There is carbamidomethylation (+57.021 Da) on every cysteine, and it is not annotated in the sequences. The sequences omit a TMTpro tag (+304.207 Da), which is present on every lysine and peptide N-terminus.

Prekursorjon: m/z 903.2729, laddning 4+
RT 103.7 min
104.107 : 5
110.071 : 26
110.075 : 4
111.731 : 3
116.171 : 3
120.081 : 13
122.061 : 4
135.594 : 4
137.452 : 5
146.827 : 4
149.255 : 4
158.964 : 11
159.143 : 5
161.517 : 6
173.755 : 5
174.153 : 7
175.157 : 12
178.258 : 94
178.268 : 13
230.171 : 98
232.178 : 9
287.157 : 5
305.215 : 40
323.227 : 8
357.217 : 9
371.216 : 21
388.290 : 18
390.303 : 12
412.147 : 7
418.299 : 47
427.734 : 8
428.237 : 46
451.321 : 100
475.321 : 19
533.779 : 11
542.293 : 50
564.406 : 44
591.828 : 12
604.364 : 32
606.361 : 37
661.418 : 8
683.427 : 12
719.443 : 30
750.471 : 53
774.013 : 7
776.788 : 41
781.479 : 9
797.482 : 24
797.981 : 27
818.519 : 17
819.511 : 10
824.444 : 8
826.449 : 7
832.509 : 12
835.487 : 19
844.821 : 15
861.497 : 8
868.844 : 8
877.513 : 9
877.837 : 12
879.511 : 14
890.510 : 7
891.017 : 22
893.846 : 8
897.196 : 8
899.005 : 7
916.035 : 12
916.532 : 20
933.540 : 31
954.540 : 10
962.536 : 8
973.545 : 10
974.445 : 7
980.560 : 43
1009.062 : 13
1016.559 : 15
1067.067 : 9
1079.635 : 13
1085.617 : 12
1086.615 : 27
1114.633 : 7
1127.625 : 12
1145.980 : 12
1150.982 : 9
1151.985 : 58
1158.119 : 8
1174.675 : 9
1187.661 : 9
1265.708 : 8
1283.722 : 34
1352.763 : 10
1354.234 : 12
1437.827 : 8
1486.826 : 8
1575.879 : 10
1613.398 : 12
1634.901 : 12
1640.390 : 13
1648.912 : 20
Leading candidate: LGMIVDKIDADKDGFVTEGELK (confidence 99%)
Elemental formula: C137[13C]28H273N29[15N]8O48S
Theoretical neutral mass: 3609.0482 Da
Mass error: +4.0 ppm
Explained intensity: 40%
Cleavages seen: 17 of 21
Protein: Calumenin (Calu, Q6XLQ8)
Position in protein: 73-94
Taxon: Mus musculus
Precursor neutral mass: 3609.062 Da
Annotated peaks: 451.321 (y1 +K) | 564.406 (y2 +L) | 750.471 (y4 +GE) | 879.511 (y5 +E) | 980.560 (y6 +T) | 1079.635 (y7 +V) | 1283.722 (y9 +GF) | 916.035 (y11^2 +KD) | 973.545 (y12^2 +D) | 1009.062 (y13^2 +A) | 418.299 (b1 +L) | 475.321 (b2 +G) | 606.361 (b3 +M) | 719.443 (b4 +I) | 818.519 (b5 +V) | 933.540 (b6 +D) | 683.427 (b7^2 +K) | 797.482 (b9^2 +ID) | 890.510 (b11^2 +AD) | 877.513 (b16^3) | 861.497 (y5-18) | 1265.708 (y9-18) | 390.303 (a1) | 899.005 (parent-17^4) | 661.418 (int DKI) | 120.081 (immonium F) | 305.215 (whole tag) | 797.981 (b9^2 13C) | 916.532 (y11^2 13C)

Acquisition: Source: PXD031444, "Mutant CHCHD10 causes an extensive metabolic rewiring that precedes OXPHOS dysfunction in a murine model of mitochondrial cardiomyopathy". Taxon: Mus musculus. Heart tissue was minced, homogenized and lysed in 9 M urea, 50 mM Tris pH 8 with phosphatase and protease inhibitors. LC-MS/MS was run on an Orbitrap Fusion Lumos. Experimental condition: material: heart. The protein sample was treated with trypsin for digestion. Data were collected with HCD fragmentation on Orbitrap Fusion Lumos.